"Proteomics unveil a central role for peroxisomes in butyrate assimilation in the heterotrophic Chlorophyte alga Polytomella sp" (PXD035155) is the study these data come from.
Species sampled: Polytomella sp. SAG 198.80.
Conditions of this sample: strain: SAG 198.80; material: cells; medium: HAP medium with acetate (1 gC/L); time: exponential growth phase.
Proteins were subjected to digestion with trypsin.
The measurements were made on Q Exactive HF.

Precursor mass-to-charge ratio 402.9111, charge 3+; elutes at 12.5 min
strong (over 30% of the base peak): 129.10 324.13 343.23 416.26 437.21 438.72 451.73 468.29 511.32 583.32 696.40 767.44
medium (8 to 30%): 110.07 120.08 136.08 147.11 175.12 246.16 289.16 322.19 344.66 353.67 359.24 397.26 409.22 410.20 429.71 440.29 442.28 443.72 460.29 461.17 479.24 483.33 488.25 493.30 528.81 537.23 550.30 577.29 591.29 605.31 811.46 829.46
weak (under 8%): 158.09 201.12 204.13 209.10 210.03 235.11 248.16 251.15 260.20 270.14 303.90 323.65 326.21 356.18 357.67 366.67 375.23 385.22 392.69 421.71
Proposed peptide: KITPALDAHLK, probability 99%
Mods: none; Molecular formula: C55H95N15O15; Monoisotopic mass: 1205.7132 Da; Peptide ends: one end was not made by the enzyme
What each peak is: [(147.11, "y1"), (260.20, "y2"), (397.26, "y3"), (468.29, "y4"), (583.32, "y5"), (696.40, "y6"), (767.44, "y7"), (343.23, "b3"), (440.29, "b4"), (511.32, "b5"), (129.10, "y1-H2O"), (326.21, "b3-NH3"), (483.33, "a5"), (270.14, "TPA internal"), (322.19, "AHL internal"), (324.13, "DAH internal"), (437.21, "LDAH internal"), (605.31, "PALDAH internal"), (110.07, "H immonium")]